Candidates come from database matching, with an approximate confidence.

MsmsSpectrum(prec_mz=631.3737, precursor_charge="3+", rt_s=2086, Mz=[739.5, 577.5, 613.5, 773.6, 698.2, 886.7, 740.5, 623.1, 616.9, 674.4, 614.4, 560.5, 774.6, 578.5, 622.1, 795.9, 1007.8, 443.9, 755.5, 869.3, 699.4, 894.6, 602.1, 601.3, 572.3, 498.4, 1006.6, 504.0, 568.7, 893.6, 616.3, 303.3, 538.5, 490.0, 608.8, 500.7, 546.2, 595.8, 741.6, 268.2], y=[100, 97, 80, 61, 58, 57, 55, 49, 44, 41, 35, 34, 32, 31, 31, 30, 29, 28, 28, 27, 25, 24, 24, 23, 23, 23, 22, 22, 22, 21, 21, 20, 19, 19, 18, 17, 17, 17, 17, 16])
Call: RLLDLGAPGIIVQNEKR
Confidence: confident, 99%
Modified residues: none
Formula: C83H146N26O24
Identified fragments:
m/z 739.5: b7
m/z 577.5: y10 2+
m/z 773.6: y6
m/z 698.2: y13 2+
m/z 886.7: y7
m/z 740.5: b7 M+1
m/z 674.4: y5
m/z 560.5: b11 2+
m/z 774.6: y6 M+1
m/z 795.9: b15 2+
m/z 443.9: y7 2+
m/z 755.5: y14 2+ or y6-H2O
m/z 498.4: b4
m/z 1006.6: b10
m/z 504.0: b10 2+
m/z 893.6: b9
m/z 303.3: y2
m/z 500.7: y8 2+
m/z 546.2: y4

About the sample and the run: The sample under study is from Staphylococcus aureus. Sample conditions: genotype: wild type; treatment: albumin bait; extract: albumin pull-down. The digest was prepared with trypsin. The peptide ions were fragmented by CID; the mass spectrometer was LTQ Orbitrap Elite. Fragment masses are of low resolution, good to about 0.5 m/z.